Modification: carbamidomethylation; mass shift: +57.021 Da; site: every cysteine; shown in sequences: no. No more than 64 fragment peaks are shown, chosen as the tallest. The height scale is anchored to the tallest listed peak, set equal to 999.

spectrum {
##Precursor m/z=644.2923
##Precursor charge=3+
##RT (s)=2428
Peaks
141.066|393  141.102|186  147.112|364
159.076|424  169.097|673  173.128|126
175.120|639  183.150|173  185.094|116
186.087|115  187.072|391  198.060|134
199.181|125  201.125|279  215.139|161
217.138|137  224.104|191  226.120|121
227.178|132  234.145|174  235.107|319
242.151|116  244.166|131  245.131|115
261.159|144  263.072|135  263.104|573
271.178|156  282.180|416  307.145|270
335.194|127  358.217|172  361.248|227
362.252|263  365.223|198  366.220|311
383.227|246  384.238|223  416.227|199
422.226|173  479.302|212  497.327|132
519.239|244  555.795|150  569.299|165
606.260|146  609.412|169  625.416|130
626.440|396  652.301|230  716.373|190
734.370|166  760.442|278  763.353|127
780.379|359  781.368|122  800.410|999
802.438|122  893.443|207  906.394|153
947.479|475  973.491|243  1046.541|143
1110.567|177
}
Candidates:
1. GEMM[+15.9949]DLQHGSLFFSTSK (65%)
2. GEM[+15.9949]MDLQHGSLFFSTSK (30%)
The site of the modification is ambiguous.
Protein: L-lactate dehydrogenase C chain (LDHC, P07864); Location: 60-76; Species: Homo sapiens; Observed mass: 1929.855 Da
Annotated peaks for the first candidate: 159.076 is a2, 187.072 is b2, 147.112 is y1, 973.491 is y9, 716.373 is y6, 1110.567 is y10, 234.145 is y2, 422.226 is y4, 569.299 is y5, 335.194 is y3

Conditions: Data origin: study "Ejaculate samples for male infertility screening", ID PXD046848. The origin of the sample is Homo sapiens. The study compares the proteome of whole ejaculate with the proteomes of seminal plasma and spermatozoa separated from the same ejaculate. The aim is to judge whether ejaculate can serve as a simple specimen for protein markers of male fertility. Semen came from three healthy normozoospermic fertile donors; each fraction was measured by label-free shotgun proteomics with technical replicate injections. The sample: material: whole ejaculate; clinical group: healthy normozoospermic fertile. Enzyme used for proteolysis: trypsin. The peptides were measured on Q Exactive HF.